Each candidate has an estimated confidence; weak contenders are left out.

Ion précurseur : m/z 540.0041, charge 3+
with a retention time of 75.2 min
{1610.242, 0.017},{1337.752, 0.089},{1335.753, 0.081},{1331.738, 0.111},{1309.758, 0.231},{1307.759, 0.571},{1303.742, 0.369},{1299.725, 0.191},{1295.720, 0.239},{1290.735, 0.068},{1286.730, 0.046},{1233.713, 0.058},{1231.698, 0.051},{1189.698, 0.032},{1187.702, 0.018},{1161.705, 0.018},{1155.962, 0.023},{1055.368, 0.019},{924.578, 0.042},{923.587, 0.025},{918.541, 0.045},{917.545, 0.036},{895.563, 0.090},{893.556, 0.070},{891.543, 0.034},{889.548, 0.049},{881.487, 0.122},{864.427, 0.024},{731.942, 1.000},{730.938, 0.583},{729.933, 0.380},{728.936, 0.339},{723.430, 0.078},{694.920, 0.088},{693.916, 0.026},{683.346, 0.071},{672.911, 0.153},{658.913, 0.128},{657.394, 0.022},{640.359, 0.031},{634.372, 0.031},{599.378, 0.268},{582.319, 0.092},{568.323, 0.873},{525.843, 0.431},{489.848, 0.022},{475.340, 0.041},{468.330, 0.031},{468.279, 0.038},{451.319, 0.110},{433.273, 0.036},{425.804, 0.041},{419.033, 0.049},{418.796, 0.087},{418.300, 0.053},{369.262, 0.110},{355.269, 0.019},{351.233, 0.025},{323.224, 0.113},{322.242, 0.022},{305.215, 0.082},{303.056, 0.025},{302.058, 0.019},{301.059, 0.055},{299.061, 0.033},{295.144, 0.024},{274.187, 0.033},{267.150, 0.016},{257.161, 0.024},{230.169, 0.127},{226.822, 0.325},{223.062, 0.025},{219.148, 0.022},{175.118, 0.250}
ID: (+304.21)-K(+304.21)VVDFFVR
P(correct): 0.99
Mods: a TMTpro tag on the N-terminus and a TMTpro tag on K1; Molecular formula: C65[13C]14H126N14[15N]4O17; Bonds covered: 7 of 7; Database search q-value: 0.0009; Neutral mass: 1616.990 Da
Peaks accounted for:
  568.323 y4
  525.843 b4^2+
  599.378 b5^2+
  175.118 y1
  672.911 b6^2+
  881.487 y7
  369.262 b1^2+
  418.796 b2^2+
  305.215 whole tag
  683.346 y5
  274.187 y2
  468.330 b3^2+
  257.161 y2-NH3

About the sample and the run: Enzyme used for proteolysis: trypsin. Acquisition was done on Orbitrap Fusion Lumos.